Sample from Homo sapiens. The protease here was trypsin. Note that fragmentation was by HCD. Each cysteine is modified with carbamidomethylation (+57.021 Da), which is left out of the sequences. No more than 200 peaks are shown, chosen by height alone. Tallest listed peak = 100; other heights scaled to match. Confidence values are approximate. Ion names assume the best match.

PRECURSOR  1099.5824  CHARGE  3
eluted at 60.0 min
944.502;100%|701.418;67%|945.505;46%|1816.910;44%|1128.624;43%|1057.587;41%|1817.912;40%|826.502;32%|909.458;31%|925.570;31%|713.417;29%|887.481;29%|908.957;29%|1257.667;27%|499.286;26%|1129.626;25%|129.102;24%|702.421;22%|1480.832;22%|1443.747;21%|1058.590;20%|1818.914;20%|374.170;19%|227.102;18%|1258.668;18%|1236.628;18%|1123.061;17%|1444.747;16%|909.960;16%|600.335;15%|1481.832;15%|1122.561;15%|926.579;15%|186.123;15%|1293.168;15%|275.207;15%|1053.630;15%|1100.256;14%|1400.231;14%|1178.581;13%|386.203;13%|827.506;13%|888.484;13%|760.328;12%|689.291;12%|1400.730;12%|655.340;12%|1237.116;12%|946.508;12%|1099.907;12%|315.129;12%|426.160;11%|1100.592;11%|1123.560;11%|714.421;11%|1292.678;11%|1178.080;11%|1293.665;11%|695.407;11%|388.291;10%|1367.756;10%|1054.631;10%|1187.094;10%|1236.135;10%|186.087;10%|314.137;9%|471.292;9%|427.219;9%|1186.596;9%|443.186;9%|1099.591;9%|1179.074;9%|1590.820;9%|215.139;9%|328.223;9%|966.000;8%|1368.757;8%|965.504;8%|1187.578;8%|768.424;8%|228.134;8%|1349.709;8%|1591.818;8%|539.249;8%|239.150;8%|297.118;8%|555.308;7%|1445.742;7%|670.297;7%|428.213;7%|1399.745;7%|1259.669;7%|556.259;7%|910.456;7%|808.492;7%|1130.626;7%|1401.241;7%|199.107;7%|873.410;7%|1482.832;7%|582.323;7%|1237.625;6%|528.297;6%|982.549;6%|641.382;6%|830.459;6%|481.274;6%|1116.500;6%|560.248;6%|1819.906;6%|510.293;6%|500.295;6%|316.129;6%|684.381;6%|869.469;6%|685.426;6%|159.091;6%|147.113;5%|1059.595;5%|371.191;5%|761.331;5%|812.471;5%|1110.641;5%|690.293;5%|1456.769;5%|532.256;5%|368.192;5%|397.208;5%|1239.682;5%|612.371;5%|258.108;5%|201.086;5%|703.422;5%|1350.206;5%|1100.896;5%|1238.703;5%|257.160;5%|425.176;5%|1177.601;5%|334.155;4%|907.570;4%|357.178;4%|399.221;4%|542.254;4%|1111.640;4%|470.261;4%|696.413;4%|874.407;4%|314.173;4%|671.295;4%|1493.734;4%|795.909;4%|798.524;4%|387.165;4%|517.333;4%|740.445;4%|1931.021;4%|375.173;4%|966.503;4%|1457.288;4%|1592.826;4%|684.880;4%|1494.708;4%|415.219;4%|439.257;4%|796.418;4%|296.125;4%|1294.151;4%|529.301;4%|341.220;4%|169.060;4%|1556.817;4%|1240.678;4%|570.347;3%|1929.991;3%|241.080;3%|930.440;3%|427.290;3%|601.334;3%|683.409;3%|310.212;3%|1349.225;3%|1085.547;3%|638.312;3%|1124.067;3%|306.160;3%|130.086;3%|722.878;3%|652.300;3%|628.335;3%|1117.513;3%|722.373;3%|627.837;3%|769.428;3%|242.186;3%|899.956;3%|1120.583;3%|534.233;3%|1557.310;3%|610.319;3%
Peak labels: 129.102 is y1-18, 130.086 is y1-17, 147.113 is y1, 159.091 is imm. W, 186.087 is int(QG), 186.123 is b2, 199.107 is int(PE-28), 201.086 is int(AE), 215.139 is int(IT), 227.102 is int(PE), 228.134 is int(VQ), 239.150 is b3-18, 242.186 is int(IK), 257.160 is b3, 258.108 is int(QE), 275.207 is y2, 297.118 is int(GQE-18), 306.160 is int(FW-28), 310.212 is int(ITL-18), 314.173 is int(AEI), 315.129 is int(GQE), 316.129 is int(WE), 328.223 is int(ITL), 334.155 is int(FW), 341.220 is int(LVQ), 357.178 is int(LGGE), 368.192 is b4-18, 371.191 is int(QEL), 374.170 is int(PEF), 375.173 is int(PEF) isotope, 386.203 is b4, 387.165 is int(WEA), 388.291 is y3, 415.219 is int(AEIT), 427.219 is int(PSEI), 427.290 is int(TLLV), 428.213 is int(GQEL), 443.186 is int(QGQE), 471.292 is a5, 481.274 is b5-18, 499.286 is b5, 517.333 is y4, 534.233 is int(FWEA), 560.248 is int(PEFW), 582.323 is b6-18, 600.335 is b6, 601.334 is b6 isotope, 683.409 is y6-18, 684.381 is b13(2+), 684.880 is b13(2+) isotope, 685.426 is a7, 689.291 is int(PEFWE), 690.293 is int(PEFWE) isotope, 695.407 is b7-18, 696.413 is b7-18 isotope, 701.418 is y6, 702.421 is y6 isotope, 703.422 is y6 2nd isotope, 713.417 is b7, 714.421 is b7 isotope, 722.373 is y13(2+), 722.878 is y13(2+) isotope, 760.328 is int(PEFWEA), 761.331 is int(PEFWEA) isotope, 795.909 is y14(2+), 796.418 is y14(2+) isotope, 808.492 is b8-18, 826.502 is b8, 827.506 is b8 isotope, 830.459 is y7, 869.469 is y8-18, 887.481 is y8, 888.484 is y8 isotope, 899.956 is y16-18(2+), 908.957 is y16(2+), 909.458 is y16(2+) isotope, 909.960 is y16(2+) 2nd isotope, 910.456 is y16(2+) 3rd isotope, 925.570 is b9, 926.579 is b9 isotope, 944.502 is y9, 945.505 is y9 isotope, 946.508 is y9 2nd isotope, 965.504 is y17(2+), 966.000 is y17(2+) isotope, 966.503 is y17(2+) 2nd isotope, 1053.630 is b10, 1054.631 is b10 isotope, 1057.587 is y10, 1058.590 is y10 isotope, 1059.595 is y10 2nd isotope, 1085.547 is y19-17(2+), 1110.641 is b11, 1111.640 is b11 isotope, 1120.583 is b20(2+), 1122.561 is y20(2+), 1123.061 is y20(2+) isotope, 1123.560 is y20(2+) 2nd isotope, 1124.067 is y20(2+) 3rd isotope, 1128.624 is y11, 1129.626 is y11 isotope, 1130.626 is y11 2nd isotope, 1178.080 is y21-17(2+), 1178.581 is y21-17(2+) isotope, 1179.074 is y21-17(2+) 2nd isotope, 1186.596 is y21(2+), 1187.094 is y21(2+) isotope, 1236.135 is y22(2+), 1236.628 is y22(2+) isotope, 1238.703 is b12, 1257.667 is y12, 1258.668 is y12 isotope, 1259.669 is y12 2nd isotope, 1292.678 is y23(2+), 1367.756 is b13, 1368.757 is b13 isotope, 1399.745 is y25(2+), 1443.747 is y13, 1444.747 is y13 isotope, 1445.742 is y13 2nd isotope, 1480.832 is b14, 1481.832 is b14 isotope, 1482.832 is b14 2nd isotope, 1590.820 is y14, 1591.818 is y14 isotope, 1592.826 is y14 2nd isotope, 1816.910 is y16, 1817.912 is y16 isotope, 1818.914 is y16 2nd isotope, 1819.906 is y16 3rd isotope, 1929.991 is y17
Candidate: GKAEITLLVQGQELPEFWEALGGEPSEIKK
How sure: 99%
PTMs: none | Chemical formula: C150H238N36O47 | Monoisotopic mass: 3295.7340 Da | Precursor error: -2.6 ppm | Protein match: Protein flightless-1 homolog (FLII, Q13045) | Position in protein: 686-715 | Protein's organism: Homo sapiens | Precursor neutral mass: 3295.725 Da | Order not fixed by the main ion series: G1-K2, P15-E16, P25-S26